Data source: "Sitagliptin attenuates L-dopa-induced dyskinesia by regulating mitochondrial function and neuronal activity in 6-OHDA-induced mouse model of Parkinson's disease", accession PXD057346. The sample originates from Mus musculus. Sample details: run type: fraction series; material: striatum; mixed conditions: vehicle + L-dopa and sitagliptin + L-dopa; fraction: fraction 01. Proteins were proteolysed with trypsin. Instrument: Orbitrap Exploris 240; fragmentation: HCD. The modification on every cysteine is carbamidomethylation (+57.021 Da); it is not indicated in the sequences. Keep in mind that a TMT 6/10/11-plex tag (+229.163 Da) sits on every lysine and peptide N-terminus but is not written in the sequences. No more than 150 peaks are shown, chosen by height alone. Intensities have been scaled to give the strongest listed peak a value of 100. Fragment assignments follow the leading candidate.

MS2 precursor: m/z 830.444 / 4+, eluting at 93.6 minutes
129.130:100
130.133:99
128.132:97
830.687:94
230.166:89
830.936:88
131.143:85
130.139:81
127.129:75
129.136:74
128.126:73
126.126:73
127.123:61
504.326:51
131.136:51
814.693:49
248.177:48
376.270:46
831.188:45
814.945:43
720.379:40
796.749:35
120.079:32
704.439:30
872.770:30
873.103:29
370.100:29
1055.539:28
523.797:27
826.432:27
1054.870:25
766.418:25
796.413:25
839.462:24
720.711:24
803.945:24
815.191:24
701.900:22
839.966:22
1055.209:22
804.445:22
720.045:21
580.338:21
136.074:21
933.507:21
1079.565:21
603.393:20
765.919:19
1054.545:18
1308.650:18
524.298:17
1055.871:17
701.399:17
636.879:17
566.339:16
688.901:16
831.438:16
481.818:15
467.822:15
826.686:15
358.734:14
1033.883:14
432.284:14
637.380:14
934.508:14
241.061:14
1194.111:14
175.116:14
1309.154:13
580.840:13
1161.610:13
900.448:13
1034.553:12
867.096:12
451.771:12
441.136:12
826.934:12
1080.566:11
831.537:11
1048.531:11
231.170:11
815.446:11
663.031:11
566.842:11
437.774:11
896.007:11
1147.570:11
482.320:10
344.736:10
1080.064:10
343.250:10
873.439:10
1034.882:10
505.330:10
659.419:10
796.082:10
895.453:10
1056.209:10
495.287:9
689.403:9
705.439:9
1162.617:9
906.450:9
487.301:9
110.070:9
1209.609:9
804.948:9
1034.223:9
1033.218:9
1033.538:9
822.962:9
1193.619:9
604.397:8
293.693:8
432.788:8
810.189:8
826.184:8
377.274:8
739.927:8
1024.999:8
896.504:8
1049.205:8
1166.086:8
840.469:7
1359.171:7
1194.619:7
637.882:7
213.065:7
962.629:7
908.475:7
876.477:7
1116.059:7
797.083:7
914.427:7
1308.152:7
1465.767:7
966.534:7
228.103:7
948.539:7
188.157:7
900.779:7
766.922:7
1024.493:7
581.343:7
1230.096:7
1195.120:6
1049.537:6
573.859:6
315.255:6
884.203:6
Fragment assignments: y(1) +R 175.12 | b(1) +I 343.25 | b(3)^2 +YK 432.28 | b(4) +V 962.63 | b(4)^2 481.82 | b(6)^2 +PS 573.86 | b(8)^2 +TE 688.90 | b(10)^2 +TE 803.95 | b(11)^2 +A 839.46 | b(12)^2 +L 896.01 | y(7)-CH4SO 1079.57 | a(1) 315.26 | precursor-NH3^4 826.18 | F immonium 120.08 | Y immonium 136.07 | intact tag 230.17 | reporter 126.13 | reporter 127.12 | reporter 127.13 | reporter 128.13 | reporter 128.13 | reporter 129.13 | reporter 129.14 | reporter 130.13 | reporter 130.14 | reporter 131.14 | reporter 131.14 | intact tag iso1 231.17 | b(3)^2 iso1 432.79 | b(4)^2 iso1 482.32 | b(8)^2 iso1 689.40 | b(10)^2 iso1 804.45 | b(10)^2 iso2 804.95 | precursor-NH3^4 iso1 826.43 | precursor-NH3^4 iso2 826.69 | precursor-NH3^4 iso3 826.93 | b(11)^2 iso1 839.97 | b(11)^2 iso2 840.47 | b(12)^2 iso1 896.50 | y(7)-CH4SO iso1 1080.57
Likeliest peptide: IYKVPSTETEALASNLM(ox)GMFEKR (50%); IYKVPSTETEALASNLMGM(ox)FEKR (40%)
Too few site-determining ions to place the modification firmly.
Neutral mass: 3317.747 Da
Looks chimeric with: KEWSGLLEELARNGDIDNDTVQK, 4+, precursor 830.20. Ions: y(1) 376.27 | y(2) 504.33 | y(3) 603.39 | y(4) 704.44 | y(6) 933.51 | y(7) 1048.53 | y(8) 1161.61